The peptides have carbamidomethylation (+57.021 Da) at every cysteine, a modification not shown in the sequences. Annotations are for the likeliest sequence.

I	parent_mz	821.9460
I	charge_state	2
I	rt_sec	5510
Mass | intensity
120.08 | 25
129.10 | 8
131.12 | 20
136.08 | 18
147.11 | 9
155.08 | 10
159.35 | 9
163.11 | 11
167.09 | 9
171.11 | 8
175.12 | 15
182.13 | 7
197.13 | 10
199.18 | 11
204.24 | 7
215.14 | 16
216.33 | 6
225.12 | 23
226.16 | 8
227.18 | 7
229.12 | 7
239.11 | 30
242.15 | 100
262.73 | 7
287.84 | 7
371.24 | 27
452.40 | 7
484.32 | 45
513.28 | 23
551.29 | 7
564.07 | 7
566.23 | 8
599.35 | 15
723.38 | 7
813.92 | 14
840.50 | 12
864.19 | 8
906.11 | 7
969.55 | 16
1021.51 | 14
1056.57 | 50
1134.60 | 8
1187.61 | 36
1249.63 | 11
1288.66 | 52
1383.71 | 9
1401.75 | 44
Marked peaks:
ion	m/z
y1 +R	175.12
y3 +PV	371.24
y4 +L	484.32
y5 +D	599.35
y7 +QL	840.50
y8 +E	969.55
y9 +S	1056.57
y10 +M	1187.61
y11 +T	1288.66
y12 +I	1401.75
b2 +LQ	242.15
b2-17	225.12
int PV	197.13
int IT	215.14
int LD	229.12
Best hit: LQITMSEQLDLPVR
Probability correct: 0.99
Molecular formula: C71H123N19O23S
Explained intensity: 58%
Neutral mass: 1641.877 Da

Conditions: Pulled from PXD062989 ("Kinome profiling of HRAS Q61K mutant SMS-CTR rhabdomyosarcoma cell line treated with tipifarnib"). Biological source: Homo sapiens. Recorded for this sample: strain: SMS-CTR; material: rhabdomyosarcoma cell line; genotype: HRAS Q61K mutant; extract: multiplexed kinase inhibitor bead enrichment. Proteolysis: trypsin. MS/MS on Q Exactive HF, fragmentation by HCD.